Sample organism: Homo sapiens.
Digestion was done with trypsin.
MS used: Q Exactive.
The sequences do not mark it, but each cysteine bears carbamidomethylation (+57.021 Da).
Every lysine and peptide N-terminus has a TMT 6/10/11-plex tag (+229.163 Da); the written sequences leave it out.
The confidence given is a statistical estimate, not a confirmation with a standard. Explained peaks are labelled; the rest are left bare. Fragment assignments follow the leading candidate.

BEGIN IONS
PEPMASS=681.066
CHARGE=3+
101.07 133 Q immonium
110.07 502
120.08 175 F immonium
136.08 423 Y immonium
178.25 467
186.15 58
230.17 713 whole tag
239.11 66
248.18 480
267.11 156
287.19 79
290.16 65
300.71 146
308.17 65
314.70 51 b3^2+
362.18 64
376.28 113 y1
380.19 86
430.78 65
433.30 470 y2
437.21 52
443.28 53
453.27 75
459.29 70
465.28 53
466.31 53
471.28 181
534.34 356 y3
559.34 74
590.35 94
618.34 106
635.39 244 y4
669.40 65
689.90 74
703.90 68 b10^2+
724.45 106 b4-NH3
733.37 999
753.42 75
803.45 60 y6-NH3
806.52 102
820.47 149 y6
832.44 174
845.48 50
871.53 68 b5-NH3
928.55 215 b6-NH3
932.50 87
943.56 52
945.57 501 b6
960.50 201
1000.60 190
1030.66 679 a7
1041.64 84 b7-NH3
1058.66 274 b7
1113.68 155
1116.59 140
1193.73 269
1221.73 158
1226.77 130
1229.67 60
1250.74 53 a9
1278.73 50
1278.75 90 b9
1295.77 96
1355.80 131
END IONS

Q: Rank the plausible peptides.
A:
1. LREIFGLYGQTTGK	0.99